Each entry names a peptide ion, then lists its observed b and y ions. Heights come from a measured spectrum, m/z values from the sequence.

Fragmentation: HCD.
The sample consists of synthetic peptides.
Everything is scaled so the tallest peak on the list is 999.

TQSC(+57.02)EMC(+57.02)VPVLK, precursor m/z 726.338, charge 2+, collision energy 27
147.113	116	y1+
230.114	569	b2+
260.197	145	y2+
317.146	94	b3+
456.318	747	y4+
477.176	17	b4+
555.386	81	y5+
606.219	16	b5+
611.785	23	y10++
675.814	18	y11++
715.417	164	y6+
737.259	13	b6+
846.458	235	y7+
897.290	17	b7+
975.500	201	y8+
996.358	42	b8+
1135.531	205	y9+
1222.563	999	y10+

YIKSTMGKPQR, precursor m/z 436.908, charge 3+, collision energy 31
175.119	104	y1+
200.619	150	y3++
264.666	17	y4++
277.155	72	b2+
293.177	26	y5++
303.178	42	y2+
358.697	61	y6++
400.230	881	y3+
405.250	8	b3+
409.221	73	y7++
452.737	332	y8++
455.247	8	b8++
492.282	14	b4+
516.785	999	y9++
528.325	44	y4+
573.327	182	y10++
585.347	252	y5+
593.329	24	b5+
716.387	97	y6+
724.370	12	b6+
781.391	15	b7+
817.435	84	y7+
904.467	181	y8+

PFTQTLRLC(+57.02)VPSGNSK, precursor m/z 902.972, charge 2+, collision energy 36
147.113	165	y1+
234.145	501	y2+
245.128	169	b2+
346.176	89	b3+
348.188	107	y3+
405.209	322	y4+
492.241	258	y5+
559.293	133	y10++
559.295	133	b9++
589.294	999	y6+
688.362	472	y7+
688.366	472	b6+
844.468	290	b7+
1117.578	132	y10+
1117.582	132	b9+
1216.651	384	b10+
1331.710	265	y12+

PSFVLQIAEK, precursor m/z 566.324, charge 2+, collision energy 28
147.113	320	y1+
185.092	837	b2+
276.155	134	y2+
332.160	474	b3+
347.193	272	y3+
431.229	330	b4+
460.277	255	y4+
474.282	54	y8++
544.313	180	b5+
588.335	356	y5+
672.372	167	b6+
701.419	958	y6+
785.456	105	b7+
800.488	670	y7+
856.493	85	b8+
947.556	999	y8+
985.535	61	b9+
1034.588	809	y9+

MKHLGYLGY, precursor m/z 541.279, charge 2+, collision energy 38
182.081	999	y1+
239.103	485	y2+
260.143	65	b2+
352.187	47	y3+
365.689	39	b6++
397.202	71	b3+
510.286	84	b4+
515.250	63	y4+
567.307	56	b5+
730.370	164	b6+
822.414	27	y7+
843.455	38	b7+
900.476	36	b8+

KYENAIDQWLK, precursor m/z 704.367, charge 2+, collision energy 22
147.113	435	y1+
260.197	318	y2+
292.166	286	b2+
421.208	261	b3+
446.276	167	y3+
535.251	74	b4+
574.335	961	y4+
574.772	120	b9++
606.288	129	b5+
631.314	48	b10++
640.320	135	y10++
689.362	418	y5+
719.372	225	b6+
802.446	290	y6+
834.399	898	b7+
873.483	217	y7+
962.458	261	b8+
987.526	413	y8+
1116.568	595	y9+
1148.537	299	b9+
1261.621	413	b10+
1279.632	999	y10+

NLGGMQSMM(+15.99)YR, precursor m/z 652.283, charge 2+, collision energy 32
175.119	160	y1+
228.134	641	b2+
285.156	102	b3+
338.182	109	y2+
342.177	125	b4+
416.178	41	y6++
473.218	23	b5+
485.218	106	y3+
616.258	148	y4+
703.290	466	y5+
831.349	377	y6+
962.389	101	y7+
1019.411	229	y8+
1076.432	999	y9+

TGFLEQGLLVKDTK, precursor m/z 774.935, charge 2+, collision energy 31
147.113	130	y1+
159.076	112	b2+
248.160	684	y2+
306.145	999	b3+
363.187	266	y3+
419.229	158	b4+
491.282	453	y4+
501.303	29	y9++
548.271	119	b5+
565.824	50	y10++
590.351	259	y5+
622.366	186	y11++
651.359	7	b12++
676.330	49	b6+
695.901	121	y12++
703.435	224	y6+
724.411	67	y13++
733.352	40	b7+
816.519	83	y7+
846.436	59	b8+
873.540	443	y8+
959.520	54	b9+
1001.599	223	y9+
1058.588	28	b10+
1130.642	343	y10+
1243.726	122	y11+
1301.710	141	b12+
1390.794	10	y12+
1402.758	17	b13+
1447.816	6	y13+

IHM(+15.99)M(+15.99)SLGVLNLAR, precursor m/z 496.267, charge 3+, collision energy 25
175.119	50	y1+
237.145	16	y4++
246.156	121	y2+
251.150	23	b2+
273.114	23	b4++
293.687	225	y5++
316.630	185	b5++
343.221	47	y6++
359.240	183	y3+
371.732	20	y7++
373.172	55	b6++
398.186	26	b3+
401.683	140	b7++
428.274	5	y8++
451.217	156	b8++
473.283	894	y4+
507.759	45	b9++
545.221	35	b4+
564.781	32	b10++
586.367	999	y5+
621.323	36	b11++
632.253	288	b5+
685.436	131	y6+
742.457	898	y7+
745.337	148	b6+
802.359	534	b7+
855.541	28	y8+
901.427	434	b8+
1014.511	21	b9+
1128.554	6	b10+

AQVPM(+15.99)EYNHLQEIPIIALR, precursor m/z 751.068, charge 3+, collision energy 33
175.119	108	y1+
200.103	999	b2+
288.203	27	y2+
299.171	140	b3+
341.734	31	y6++
359.240	50	y3+
472.324	37	y4+
682.461	430	y6+
790.451	47	y13++
795.545	77	y7+
854.973	29	y14++
924.588	85	y8+
928.490	49	y15++
977.017	363	y16++
1026.551	50	y17++
1052.646	161	y9+
1165.730	90	y10+
1302.789	44	y11+

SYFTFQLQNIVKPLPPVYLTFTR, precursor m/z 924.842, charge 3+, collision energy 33
175.119	48	y1+
251.103	489	b2+
398.171	149	b3+
423.235	37	y3+
498.779	87	y8++
499.219	88	b4+
524.283	52	y4+
547.306	692	y9++
637.367	64	y5+
716.422	153	y12++
774.346	31	b6+
800.430	126	y6+
887.430	33	b7+
899.499	29	y7+
943.549	89	y16++
996.551	255	y8+
1000.091	118	y17++
1064.120	112	y18++
1093.604	882	y9+
1137.654	159	y19++
1188.178	218	y20++
1206.688	41	y10+
1242.615	37	b10+
1261.712	98	y21++
1303.741	999	y11+
1431.836	203	y12+
1530.904	140	y13+

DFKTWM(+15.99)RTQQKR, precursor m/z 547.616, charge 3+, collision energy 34
175.119	512	y1+
263.103	59	b2+
391.198	28	b3+
408.744	37	y6++
431.272	33	y3+
482.261	138	y7++
492.245	63	b4+
559.331	15	y4+
575.301	321	y8++
625.825	999	y9++
660.379	22	y5+
689.872	430	y10++

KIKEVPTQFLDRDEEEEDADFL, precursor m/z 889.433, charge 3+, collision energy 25
132.102	62	y1+
279.170	337	y2+
598.392	75	b5+
785.933	27	b13++
850.454	72	b14++
914.976	132	b15++
979.497	207	b16++
1044.018	205	b17++
1101.532	196	b18++
1137.050	275	b19++
1194.564	999	b20++
1268.098	91	b21++

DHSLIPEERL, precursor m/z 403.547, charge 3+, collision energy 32
132.102	261	y1+
253.093	693	b2+
288.203	392	y2+
322.174	465	y5++
340.125	769	b3+
417.246	458	y3+
453.209	412	b4+
546.288	765	y4+
566.293	102	b5+
643.341	999	y5+